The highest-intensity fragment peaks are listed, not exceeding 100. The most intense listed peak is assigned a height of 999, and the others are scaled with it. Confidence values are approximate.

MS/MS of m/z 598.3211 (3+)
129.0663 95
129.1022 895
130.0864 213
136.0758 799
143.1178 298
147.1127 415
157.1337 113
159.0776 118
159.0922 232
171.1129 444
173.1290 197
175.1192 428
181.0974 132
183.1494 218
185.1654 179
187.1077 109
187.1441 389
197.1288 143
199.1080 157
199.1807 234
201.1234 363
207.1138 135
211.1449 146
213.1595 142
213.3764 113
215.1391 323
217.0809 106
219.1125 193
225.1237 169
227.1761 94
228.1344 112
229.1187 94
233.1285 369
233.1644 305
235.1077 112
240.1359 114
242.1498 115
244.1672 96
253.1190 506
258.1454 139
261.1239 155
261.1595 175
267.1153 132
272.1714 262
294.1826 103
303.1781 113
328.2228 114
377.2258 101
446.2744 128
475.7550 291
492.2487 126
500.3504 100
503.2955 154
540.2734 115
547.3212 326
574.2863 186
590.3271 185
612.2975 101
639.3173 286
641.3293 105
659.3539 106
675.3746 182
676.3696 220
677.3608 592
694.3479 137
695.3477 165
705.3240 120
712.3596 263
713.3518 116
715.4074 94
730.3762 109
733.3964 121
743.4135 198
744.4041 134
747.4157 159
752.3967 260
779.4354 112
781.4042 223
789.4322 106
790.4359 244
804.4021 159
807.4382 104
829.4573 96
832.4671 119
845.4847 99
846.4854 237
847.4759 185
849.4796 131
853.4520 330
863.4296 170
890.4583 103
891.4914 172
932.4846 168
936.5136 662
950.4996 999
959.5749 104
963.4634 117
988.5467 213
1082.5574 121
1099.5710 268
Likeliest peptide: LGNSSVATIPTLFDMVK [0.98]
Error: -1.4 ppm
Backbone bonds with an ion: 9 of 16
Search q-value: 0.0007
Measured neutral mass: 1791.941 Da
Fragment assignments:
129.1022 → y1-H2O+
130.0864 → y1-NH3+
143.1178 → a2+
147.1127 → y1+
171.1129 → b2+
240.1359 → internal SVA-H2O
258.1454 → internal SVA
377.2258 → y3+
475.7550 → y8++
492.2487 → y4+
540.2734 → b6-H2O+
574.2863 → internal PTLFD
612.2975 → b7-NH3+
639.3173 → y5+
659.3539 → y12-NH3++
705.3240 → internal PTLFDM
712.3596 → b8-H2O+
713.3518 → b8-NH3+
730.3762 → b8+
752.3967 → y6+
853.4520 → y7+
932.4846 → y8-H2O+
950.4996 → y8+
Likely also present: FLDDKLVLGLQTSIAR [z=3] - y1+ 175.1192, b2+ 261.1595, y4+ 446.2744, y5+ 547.3212, y6+ 675.3746, y8+ 845.4847

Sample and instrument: The sample material stems from Maribacter sp. MAR_2009_72. Experimental condition: strain: MAR_2009_72 (DSM 29384); material: cells; medium: HaHa_100V with 0.3 g/L casamino acids; treatment: galactose; dose: 2 g/L; time: harvest at OD600 0.25. The digest was prepared with trypsin. Fragmentation was carried out by HCD, with Q Exactive HF as the instrument.